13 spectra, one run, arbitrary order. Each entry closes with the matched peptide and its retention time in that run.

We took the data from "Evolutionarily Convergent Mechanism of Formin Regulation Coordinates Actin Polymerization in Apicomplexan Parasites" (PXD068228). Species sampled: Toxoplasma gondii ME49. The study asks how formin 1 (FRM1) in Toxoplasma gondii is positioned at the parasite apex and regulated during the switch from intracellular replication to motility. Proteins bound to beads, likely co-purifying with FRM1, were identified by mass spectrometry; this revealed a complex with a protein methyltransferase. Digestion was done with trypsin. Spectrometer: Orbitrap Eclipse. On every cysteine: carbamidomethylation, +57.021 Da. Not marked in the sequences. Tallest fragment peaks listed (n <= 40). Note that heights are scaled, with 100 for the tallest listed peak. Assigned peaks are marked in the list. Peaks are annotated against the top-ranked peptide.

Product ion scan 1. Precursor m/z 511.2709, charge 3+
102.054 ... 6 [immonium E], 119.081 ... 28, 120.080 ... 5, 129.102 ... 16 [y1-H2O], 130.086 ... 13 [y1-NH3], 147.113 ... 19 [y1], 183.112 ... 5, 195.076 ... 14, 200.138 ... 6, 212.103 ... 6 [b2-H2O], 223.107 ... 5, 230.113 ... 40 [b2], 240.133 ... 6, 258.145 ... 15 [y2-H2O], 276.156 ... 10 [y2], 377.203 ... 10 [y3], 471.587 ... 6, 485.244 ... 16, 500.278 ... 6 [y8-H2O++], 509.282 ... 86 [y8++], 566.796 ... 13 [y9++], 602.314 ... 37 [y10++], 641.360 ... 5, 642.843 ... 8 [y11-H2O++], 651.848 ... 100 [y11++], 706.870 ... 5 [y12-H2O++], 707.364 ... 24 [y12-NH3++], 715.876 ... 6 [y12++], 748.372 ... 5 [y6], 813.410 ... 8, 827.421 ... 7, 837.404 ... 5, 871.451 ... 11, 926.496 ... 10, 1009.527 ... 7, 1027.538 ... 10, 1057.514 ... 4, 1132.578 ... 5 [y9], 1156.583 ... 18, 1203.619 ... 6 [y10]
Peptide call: TQVADLREELTEK (prob. 99%)
tR = 49.6 min

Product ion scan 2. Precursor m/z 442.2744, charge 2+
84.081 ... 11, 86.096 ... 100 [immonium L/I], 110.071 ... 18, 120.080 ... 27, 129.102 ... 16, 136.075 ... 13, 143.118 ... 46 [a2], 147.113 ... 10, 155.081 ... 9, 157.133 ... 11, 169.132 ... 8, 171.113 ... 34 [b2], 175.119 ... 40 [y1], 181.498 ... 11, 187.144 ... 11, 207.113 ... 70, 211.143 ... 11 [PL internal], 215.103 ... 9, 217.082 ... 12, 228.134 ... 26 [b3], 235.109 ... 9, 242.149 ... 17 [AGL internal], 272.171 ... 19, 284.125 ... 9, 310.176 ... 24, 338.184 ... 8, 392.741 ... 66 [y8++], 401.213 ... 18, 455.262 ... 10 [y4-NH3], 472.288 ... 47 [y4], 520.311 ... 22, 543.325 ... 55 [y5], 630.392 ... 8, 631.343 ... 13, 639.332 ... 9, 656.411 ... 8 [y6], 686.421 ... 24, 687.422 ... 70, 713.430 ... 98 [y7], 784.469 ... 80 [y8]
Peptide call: VAGLAPLSR (prob. 90%)
tR = 39.3 min

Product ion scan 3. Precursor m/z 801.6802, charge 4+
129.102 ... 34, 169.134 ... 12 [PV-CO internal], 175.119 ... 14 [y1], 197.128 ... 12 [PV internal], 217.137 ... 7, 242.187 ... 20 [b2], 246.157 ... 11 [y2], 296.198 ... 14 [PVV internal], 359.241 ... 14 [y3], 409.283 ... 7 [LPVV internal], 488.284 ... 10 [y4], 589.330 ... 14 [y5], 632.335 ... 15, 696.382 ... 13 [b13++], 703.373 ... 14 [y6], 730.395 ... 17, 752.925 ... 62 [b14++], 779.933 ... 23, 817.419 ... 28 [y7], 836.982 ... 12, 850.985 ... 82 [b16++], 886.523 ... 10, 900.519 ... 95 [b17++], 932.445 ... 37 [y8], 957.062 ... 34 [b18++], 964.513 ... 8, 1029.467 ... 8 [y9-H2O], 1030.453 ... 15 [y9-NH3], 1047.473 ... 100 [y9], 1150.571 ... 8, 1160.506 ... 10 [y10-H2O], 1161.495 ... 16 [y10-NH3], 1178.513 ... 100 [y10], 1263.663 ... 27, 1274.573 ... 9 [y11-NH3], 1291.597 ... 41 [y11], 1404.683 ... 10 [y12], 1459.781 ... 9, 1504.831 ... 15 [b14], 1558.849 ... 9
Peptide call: LKPGVEKDPQLGELPVVILMDDNNTELAR (prob. 99%)
tR = 95.0 min

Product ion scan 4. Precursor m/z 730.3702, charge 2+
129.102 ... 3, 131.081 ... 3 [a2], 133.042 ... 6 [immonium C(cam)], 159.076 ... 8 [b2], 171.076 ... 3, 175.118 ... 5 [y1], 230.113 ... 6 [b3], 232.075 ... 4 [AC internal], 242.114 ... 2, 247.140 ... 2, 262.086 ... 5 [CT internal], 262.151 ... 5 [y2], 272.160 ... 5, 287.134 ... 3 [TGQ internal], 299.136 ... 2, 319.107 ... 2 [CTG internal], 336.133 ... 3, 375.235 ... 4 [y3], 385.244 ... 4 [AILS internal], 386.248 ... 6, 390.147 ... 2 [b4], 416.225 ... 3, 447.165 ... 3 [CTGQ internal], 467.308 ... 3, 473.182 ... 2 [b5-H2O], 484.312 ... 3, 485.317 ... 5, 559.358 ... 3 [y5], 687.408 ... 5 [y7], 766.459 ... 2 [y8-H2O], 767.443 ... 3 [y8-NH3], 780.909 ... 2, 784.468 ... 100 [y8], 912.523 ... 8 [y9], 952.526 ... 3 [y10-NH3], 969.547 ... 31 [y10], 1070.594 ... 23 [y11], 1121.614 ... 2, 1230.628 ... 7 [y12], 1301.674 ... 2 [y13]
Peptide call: SAACTGQPGAAILSR (prob. 99%)
tR = 40.8 min

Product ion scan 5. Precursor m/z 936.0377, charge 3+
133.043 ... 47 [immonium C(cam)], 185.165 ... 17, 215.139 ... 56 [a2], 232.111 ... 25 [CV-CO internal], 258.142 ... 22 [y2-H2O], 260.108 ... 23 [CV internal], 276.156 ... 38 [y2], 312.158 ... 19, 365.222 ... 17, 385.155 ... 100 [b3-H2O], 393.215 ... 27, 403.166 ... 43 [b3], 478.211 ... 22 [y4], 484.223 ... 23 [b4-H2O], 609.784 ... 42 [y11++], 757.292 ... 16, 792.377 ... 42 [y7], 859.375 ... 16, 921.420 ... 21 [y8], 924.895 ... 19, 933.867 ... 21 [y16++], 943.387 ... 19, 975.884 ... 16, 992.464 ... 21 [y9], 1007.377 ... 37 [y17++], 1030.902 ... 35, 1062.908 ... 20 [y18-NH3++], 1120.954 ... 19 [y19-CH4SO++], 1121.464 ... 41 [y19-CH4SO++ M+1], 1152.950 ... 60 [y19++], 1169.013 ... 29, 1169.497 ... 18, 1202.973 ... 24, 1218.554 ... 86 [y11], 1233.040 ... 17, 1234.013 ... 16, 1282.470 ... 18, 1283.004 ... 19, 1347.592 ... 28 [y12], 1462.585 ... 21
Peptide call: ELCVYQM(+15.99)ECDDEPEAEGEKSDEK (prob. 99%)
tR = 43.2 min

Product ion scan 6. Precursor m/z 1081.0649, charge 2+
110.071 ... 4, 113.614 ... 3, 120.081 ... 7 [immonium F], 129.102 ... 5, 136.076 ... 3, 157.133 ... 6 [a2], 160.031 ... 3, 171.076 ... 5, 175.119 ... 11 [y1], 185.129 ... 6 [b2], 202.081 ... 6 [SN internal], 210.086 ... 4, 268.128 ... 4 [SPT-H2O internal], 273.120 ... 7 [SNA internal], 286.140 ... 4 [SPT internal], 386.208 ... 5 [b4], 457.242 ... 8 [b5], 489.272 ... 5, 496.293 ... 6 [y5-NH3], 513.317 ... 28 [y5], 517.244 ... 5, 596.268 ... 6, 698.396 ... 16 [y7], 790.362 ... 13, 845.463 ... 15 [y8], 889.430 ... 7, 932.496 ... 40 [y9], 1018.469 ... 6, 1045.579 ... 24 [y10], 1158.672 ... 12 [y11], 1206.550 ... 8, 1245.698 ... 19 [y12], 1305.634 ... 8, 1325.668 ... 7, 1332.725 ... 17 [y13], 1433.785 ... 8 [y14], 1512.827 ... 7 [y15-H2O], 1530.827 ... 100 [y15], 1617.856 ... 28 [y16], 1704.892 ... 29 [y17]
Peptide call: ALSNASSPTSSLLSFGQPGALR (prob. 99%)
tR = 86.6 min

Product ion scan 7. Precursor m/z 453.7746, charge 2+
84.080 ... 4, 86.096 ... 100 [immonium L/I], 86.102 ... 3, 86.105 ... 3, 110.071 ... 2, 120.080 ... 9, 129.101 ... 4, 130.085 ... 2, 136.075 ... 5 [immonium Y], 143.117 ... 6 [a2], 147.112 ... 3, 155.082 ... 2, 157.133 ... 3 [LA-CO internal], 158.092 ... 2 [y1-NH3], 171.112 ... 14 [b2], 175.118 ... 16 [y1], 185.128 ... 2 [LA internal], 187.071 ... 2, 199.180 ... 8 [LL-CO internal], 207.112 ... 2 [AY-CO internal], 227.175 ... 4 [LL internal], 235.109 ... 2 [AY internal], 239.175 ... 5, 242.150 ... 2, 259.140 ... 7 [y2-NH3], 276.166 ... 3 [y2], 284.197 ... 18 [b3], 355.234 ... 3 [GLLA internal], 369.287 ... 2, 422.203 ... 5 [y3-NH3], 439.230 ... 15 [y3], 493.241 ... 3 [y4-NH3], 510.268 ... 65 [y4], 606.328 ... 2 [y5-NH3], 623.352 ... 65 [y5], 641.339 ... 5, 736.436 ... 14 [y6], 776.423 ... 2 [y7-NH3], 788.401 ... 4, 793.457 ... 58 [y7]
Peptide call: LGLLAYTR (prob. 99%)
tR = 59.2 min

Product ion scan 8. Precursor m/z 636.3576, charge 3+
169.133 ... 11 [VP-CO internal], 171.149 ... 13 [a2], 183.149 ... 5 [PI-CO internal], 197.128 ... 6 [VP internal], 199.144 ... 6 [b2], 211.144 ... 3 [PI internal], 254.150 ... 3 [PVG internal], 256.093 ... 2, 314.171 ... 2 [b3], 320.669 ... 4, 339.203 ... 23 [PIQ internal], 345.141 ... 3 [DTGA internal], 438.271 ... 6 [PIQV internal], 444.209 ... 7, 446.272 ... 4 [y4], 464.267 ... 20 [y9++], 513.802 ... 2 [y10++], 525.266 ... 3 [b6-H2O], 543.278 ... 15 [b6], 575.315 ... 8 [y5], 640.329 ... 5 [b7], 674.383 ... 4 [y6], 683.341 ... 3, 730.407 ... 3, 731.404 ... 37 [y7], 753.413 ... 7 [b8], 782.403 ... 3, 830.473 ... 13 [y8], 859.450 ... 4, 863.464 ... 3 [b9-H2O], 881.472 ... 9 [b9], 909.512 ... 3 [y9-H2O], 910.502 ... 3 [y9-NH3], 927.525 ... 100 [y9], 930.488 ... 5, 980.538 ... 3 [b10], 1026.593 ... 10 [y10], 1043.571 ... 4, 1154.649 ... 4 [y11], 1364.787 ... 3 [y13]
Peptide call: VVDTGAPIQVPVGVETLGR (prob. 99%)
tR = 83.9 min

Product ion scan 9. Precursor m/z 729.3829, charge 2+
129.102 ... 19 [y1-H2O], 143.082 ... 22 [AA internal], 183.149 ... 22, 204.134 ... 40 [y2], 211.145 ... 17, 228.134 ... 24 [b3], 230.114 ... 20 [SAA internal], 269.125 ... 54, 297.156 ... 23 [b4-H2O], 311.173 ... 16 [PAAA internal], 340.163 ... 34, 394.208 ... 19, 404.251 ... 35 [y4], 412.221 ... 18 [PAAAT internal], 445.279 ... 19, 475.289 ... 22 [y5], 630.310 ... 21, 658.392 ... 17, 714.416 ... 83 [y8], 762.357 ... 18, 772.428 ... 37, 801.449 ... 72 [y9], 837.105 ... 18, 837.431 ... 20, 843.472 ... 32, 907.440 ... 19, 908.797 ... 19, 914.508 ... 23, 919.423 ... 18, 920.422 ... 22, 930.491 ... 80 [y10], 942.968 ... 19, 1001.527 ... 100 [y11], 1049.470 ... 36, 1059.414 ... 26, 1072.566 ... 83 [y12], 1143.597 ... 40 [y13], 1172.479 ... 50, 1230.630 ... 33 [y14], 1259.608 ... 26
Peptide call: GAVSAAAESPAAATVGK (prob. 99%)
tR = 34.0 min

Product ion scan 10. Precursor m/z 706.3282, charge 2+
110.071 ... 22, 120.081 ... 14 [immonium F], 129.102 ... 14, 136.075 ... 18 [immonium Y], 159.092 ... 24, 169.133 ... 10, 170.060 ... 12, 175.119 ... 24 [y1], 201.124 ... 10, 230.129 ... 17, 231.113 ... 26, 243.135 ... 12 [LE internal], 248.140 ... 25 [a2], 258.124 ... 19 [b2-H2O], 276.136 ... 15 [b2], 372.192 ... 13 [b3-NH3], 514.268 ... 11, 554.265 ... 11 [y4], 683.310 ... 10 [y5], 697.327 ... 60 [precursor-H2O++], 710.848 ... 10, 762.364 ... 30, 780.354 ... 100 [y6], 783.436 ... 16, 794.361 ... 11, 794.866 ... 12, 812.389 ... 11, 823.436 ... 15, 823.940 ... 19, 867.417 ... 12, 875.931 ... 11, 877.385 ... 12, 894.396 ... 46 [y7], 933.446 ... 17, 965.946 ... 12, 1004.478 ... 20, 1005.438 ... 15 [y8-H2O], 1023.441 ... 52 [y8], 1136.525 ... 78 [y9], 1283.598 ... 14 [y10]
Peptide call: QFLENPEEYSR (prob. 99%)
tR = 53.0 min

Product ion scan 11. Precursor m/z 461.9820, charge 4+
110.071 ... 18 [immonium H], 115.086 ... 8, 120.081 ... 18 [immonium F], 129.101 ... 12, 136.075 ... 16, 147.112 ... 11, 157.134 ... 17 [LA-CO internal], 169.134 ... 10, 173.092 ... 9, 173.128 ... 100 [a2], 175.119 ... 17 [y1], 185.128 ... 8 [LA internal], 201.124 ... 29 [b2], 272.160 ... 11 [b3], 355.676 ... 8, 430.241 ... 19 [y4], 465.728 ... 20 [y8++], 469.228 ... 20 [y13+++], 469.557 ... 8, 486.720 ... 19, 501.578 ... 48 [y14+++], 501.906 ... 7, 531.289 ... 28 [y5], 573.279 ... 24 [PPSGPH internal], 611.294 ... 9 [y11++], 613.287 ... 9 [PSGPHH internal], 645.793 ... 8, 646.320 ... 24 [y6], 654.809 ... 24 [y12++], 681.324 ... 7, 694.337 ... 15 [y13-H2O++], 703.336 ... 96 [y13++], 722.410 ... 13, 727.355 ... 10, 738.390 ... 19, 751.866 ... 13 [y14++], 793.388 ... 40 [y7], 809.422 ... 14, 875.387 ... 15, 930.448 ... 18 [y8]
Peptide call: SLAAPPSGPHHFDTPASR (prob. 99%)
tR = 32.3 min

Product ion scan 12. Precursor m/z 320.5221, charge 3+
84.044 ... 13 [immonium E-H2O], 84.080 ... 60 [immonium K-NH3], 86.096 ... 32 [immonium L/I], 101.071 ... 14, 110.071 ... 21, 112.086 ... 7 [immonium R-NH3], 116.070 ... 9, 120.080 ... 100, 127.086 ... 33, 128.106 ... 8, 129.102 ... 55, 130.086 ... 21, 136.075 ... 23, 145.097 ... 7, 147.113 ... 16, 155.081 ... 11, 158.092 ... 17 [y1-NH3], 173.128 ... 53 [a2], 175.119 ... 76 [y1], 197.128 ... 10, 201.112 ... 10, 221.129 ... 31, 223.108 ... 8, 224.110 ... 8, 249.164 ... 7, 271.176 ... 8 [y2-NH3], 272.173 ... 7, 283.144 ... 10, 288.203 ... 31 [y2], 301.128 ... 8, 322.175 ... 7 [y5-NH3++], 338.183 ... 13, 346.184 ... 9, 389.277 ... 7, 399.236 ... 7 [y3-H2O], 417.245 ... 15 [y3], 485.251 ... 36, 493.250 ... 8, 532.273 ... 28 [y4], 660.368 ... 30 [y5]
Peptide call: VTVKDELR (prob. 99%)
tR = 18.3 min

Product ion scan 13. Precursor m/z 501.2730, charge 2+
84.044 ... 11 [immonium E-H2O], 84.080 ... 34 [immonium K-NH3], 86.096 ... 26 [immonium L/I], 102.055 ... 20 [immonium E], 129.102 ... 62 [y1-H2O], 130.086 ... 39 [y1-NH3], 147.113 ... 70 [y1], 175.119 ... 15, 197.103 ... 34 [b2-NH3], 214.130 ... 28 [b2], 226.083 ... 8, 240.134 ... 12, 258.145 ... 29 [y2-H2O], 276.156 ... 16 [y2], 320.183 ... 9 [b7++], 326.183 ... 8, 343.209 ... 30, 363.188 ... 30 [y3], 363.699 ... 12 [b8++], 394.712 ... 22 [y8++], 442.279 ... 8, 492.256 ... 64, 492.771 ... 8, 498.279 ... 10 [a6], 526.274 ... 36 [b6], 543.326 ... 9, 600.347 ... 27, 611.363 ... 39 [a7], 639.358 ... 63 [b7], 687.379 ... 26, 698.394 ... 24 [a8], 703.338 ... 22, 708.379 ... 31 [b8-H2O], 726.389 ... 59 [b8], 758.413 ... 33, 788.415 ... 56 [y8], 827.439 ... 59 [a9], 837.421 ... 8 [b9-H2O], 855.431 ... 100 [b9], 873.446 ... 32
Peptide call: GRPGSALSEK (prob. 99%)
Probable second peptide in the scan: QDASGTVPAR/2 at m/z 501.25, with 175.119: y1; 343.209: y3; 442.279: y4; 543.326: y5; 600.347: y6; 687.379: y7; 758.413: y8; 873.446: y9
tR = 12.2 min